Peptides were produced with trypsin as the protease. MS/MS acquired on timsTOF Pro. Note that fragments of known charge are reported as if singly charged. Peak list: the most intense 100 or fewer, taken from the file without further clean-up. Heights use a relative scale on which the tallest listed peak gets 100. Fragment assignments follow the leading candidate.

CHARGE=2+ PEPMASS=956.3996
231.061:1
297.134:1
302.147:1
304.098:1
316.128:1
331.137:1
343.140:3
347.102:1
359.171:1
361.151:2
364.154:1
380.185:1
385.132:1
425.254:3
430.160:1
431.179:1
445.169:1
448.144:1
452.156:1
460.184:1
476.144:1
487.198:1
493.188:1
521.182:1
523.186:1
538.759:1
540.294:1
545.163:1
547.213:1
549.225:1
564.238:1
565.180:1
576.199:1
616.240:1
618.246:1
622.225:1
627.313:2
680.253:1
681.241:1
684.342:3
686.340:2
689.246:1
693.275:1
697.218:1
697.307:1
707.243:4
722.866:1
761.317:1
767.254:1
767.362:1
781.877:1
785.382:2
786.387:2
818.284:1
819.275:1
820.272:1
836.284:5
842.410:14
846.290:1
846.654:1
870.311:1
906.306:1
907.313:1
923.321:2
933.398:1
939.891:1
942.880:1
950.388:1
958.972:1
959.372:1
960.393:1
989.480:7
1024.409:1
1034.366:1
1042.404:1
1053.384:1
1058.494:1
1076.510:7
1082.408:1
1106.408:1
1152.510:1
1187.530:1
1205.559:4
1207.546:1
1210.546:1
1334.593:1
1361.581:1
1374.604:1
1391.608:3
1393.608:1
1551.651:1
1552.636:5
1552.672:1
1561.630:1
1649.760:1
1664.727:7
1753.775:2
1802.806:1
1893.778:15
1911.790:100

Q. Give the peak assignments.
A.
- 425.25: y3 +HLR
- 540.29: y4 +D
- 627.31: y5 +S
- 684.34: y6 +G
- 785.38: y7 +T
- 842.41: y8 +G
- 989.48: y9 +F
- 1076.51: y10 +S
- 538.76: y10^2
- 1205.56: y11 +E
- 1334.59: y12 +E
- 1391.61: y13 +G
- 1551.65: y14 +C[Carbamidomethyl]
- 1664.73: y15 +L
- 361.15: b3 +C[Carbamidomethyl]SL
- 521.18: b4 +C[Carbamidomethyl]
- 707.24: b6 +GE
- 836.28: b7 +E
- 923.32: b8 +S
- 767.36: y7-H2O
- 1058.49: y10-H2O
- 1187.53: y11-H2O
- 1374.60: y13-NH3
- 343.14: b3-H2O
- 689.25: b6-H2O
- 818.28: b7-H2O
- 493.19: a4
- 1911.79: precursor
- 347.10: internal-C[Carbamidomethyl]GE
- 460.18: internal-LC[Carbamidomethyl]GE
- 476.14: internal-C[Carbamidomethyl]GEE

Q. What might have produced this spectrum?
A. C[Carbamidomethyl]SLC[Carbamidomethyl]GEESFGTGSDHLR
Confidence in the match: 99%
Other candidates: nothing close